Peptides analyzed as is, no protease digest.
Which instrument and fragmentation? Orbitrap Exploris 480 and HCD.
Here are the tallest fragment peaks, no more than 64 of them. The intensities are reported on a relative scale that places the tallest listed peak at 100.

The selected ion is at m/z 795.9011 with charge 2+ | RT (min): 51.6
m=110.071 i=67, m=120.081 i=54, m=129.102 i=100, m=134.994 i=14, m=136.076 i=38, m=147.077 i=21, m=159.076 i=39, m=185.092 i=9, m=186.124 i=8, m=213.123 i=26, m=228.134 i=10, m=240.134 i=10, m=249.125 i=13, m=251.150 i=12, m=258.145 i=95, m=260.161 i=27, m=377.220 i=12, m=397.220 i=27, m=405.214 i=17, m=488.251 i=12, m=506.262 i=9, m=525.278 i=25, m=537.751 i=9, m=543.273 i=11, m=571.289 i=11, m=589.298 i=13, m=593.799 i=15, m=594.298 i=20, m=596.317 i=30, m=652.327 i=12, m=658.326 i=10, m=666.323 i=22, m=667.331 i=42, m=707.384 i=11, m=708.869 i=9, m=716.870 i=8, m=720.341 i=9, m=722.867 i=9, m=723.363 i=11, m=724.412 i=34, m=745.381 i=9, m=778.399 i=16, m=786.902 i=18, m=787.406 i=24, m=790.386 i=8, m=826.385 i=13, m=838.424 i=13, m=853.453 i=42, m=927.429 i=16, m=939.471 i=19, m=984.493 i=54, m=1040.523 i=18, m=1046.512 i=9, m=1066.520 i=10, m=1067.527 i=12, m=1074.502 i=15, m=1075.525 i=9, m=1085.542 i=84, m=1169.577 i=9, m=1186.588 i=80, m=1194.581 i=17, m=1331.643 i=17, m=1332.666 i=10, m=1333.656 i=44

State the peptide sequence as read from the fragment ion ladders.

Neutral precursor mass: 1589.788 Da, from m/z 795.9011 at charge 2+.

y ions, from the C-terminus, starting at water plus a proton (19.018):
y1 147.077: +128.059 = Q
y2 260.161: +113.084 = L/I
y3 397.220: +137.059 = H
y(n) 525.278: +128.058 = a gap, perhaps Q, or A + G
y(n) 596.317: +71.039 = A
y(n) 724.412: +128.095 = K
y(n) 853.453: +129.041 = E
y(n) 984.493: +131.040 = M
y(n) 1085.542: +101.049 = T
y(n) 1186.588: +101.046 = T
y(n) 1333.656: +147.068 = F
MH+ minus the last y ion: 257.14 = a gap, perhaps E + K, or R + T

b-ion ladder, read starting at the N-terminus, from a single proton (1.007):
b2 159.076: +158.069 = a gap, perhaps A + S, or G + T
b3 258.145: +99.069 = V
b4 405.214: +147.069 = F
b5 506.262: +101.048 = T
b(n) 1066.520: +560.258 = an open gap
b(n) 1194.581: +128.061 = a gap, perhaps Q, or A + G
b(n) 1331.643: +137.062 = H
Whole peptide (MH+, less water) minus the last b ion: 241.14 = a gap, perhaps L/I + Q

These steps get as far as [158.069]VFTTMEKA[128.061]HLQ, leaving the gaps open. Each L may be isoleucine.

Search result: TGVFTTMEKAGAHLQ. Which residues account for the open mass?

158.069: TG, 158.069 by calculation
128.061: GA, 128.059 by calculation
Peptide mass: 1589.787 Da (calculated).

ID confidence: 99%
Annotation: 110.071: imm. H, 120.081: imm. F, 147.077: y1, 159.076: b2, 240.134: b3-H2O, 249.125: internal-FT, 251.150: internal-HL, 258.145: b3, 260.161: y2, 377.220: a4, 397.220: y3, 405.214: b4, 488.251: b5-H2O, 506.262: b5, 525.278: y5, 543.273: y10++, 589.298: b6-H2O, 593.799: y11++, 594.298: y11++ isotope, 596.317: y6, 658.326: y12-H2O++, 666.323: b13++, 667.331: y12++, 707.384: y7-NH3, 716.870: y13++, 720.341: b7-H2O, 722.867: b14++, 723.363: b14++ isotope, 724.412: y7, 745.381: y14++, 786.902: precursor-H2O++, 787.406: precursor-H2O++ isotope, 853.453: y8, 984.493: y9, 1066.520: b10, 1067.527: y10-H2O, 1085.542: y10, 1186.588: y11, 1194.581: b12, 1331.643: b13, 1333.656: y12